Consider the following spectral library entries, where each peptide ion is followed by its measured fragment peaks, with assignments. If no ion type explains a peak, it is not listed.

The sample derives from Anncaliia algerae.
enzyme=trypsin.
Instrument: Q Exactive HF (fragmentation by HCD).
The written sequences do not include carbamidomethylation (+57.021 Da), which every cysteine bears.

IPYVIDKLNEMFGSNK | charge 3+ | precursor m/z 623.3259
102.055; 5% [E immonium] / 104.053; 5% [M immonium] / 120.081; 32% [F immonium] / 129.102; 83% [y1-H2O] / 130.086; 13% [y1-NH3] /
136.076; 42% [Y immonium] / 147.113; 25% [y1] / 183.149; 34% [a2] / 211.144; 30% [b2] / 228.134; 5% [internal LN] /
229.118; 6% [internal ID] / 233.128; 100% [internal PY-CO] / 235.144; 39% [internal YV-CO] / 244.129; 24% [y2-NH3] / 261.124; 97% [internal PY] /
261.155; 16% [y2] / 263.139; 29% [internal YV] / 348.187; 10% [y3] / 357.214; 8% [internal IDK] / 360.192; 38% [internal PYV] /
374.206; 7% [b3] / 387.201; 5% [y4-H2O] / 405.209; 33% [y4] / 445.281; 8% [a4] / 470.296; 5% [internal IDKL] /
473.278; 12% [b4] / 552.276; 31% [y5] / 584.291; 17% [y10^2] / 585.628; 27% [y15^3] / 588.301; 12% [internal PYVID] /
633.303; 5% [y11-NH3^2] / 641.803; 23% [y11^2] / 683.313; 26% [y6] / 689.839; 8% [y12-NH3^2] / 698.353; 34% [y12^2] /
739.367; 6% [y13-NH3^2] / 747.884; 44% [y13^2] / 812.366; 13% [y7] / 829.412; 32% [y14^2] / 877.935; 11% [y15^2] /
926.402; 41% [y8] / 1039.484; 27% [y9] / 1167.569; 9% [y10] / 1265.590; 5% [y11-NH3] / 1282.616; 18% [y11] /
1395.673; 8% [y12]
Match probability: 0.99

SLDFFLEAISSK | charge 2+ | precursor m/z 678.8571
102.056; 16% [E immonium] / 120.081; 21% [F immonium] / 129.102; 33% [y1-H2O] / 130.087; 13% [y1-NH3] / 147.113; 27% [y1] /
173.129; 100% [a2] / 201.123; 31% [b2] / 316.152; 23% [b3] / 321.178; 15% [y3] / 434.259; 6% [y4] /
634.333; 9% [y6] / 747.427; 10% [y7] / 894.488; 11% [y8]
Match probability: 0.99